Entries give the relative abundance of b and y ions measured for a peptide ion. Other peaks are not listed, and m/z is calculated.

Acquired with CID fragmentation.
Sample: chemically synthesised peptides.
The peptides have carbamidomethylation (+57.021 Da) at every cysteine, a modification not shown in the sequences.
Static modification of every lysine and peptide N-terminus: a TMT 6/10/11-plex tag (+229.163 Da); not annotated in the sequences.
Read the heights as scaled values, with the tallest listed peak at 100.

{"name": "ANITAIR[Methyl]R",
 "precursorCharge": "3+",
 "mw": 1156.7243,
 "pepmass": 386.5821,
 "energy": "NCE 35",
 "peak_list": {"173.121": [4, "y(2) 2+"],"175.119": [64, "y(1)"],"229.664": [17, "y(3) 2+"],"265.182": [13, "y(4) 2+"],"301.207": [8, "b(1)"],"315.706": [24, "y(5) 2+"],"345.236": [16, "y(2)"],"372.248": [97, "y(6) 2+"],"415.250": [68, "b(2)"],"429.269": [14, "y(7) 2+"],"458.320": [16, "y(3)"],"492.314": [100, "b(7) 2+"],"528.334": [66, "b(3)"],"529.357": [44, "y(4)"],"629.382": [9, "b(4)"],"630.405": [11, "y(5)"],"700.419": [23, "b(5)"],"743.489": [1, "y(6)"],"813.503": [21, "b(6)"]}}

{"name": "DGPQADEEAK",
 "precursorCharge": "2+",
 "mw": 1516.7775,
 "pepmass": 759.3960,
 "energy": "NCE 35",
 "peak_list": {"345.197": [52, "b(1)"],"376.276": [24, "y(1)"],"402.219": [10, "b(2)"],"446.235": [3, "y(6) 2+"],"447.313": [38, "y(2)"],"499.271": [3, "b(3)"],"558.790": [8, "y(8) 2+"],"576.355": [22, "y(3)"],"587.301": [2, "y(9) 2+"],"627.330": [18, "b(4)"],"698.367": [16, "b(5)"],"705.398": [100, "y(4)"],"813.394": [95, "b(6)"],"820.425": [23, "y(5)"],"891.462": [16, "y(6)"],"942.437": [18, "b(7)"],"1019.521": [4, "y(7)"],"1071.479": [32, "b(8)"],"1116.573": [19, "y(8)"],"1142.516": [17, "b(9)"],"1173.595": [81, "y(9)"]}}

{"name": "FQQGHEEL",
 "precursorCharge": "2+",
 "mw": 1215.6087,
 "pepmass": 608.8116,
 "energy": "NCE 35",
 "peak_list": {"377.239": [1, "b(1)"],"414.222": [21, "b(5) 2+"],"478.743": [59, "b(6) 2+"],"505.297": [4, "b(2)"],"527.246": [3, "y(4)"],"543.264": [100, "b(7) 2+"],"584.267": [2, "y(5)"],"633.356": [6, "b(3)"],"690.377": [11, "b(4)"],"827.436": [15, "b(5)"],"956.479": [3, "b(6)"]}}

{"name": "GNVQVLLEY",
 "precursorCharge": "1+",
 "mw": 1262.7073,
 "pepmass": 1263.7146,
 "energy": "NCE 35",
 "peak_list": {"401.235": [4, "b(2)"],"500.303": [9, "b(3)"],"628.362": [38, "b(4)"],"727.430": [47, "b(5)"],"840.514": [70, "b(6)"],"953.598": [73, "b(7)"],"1082.641": [100, "b(8)"]}}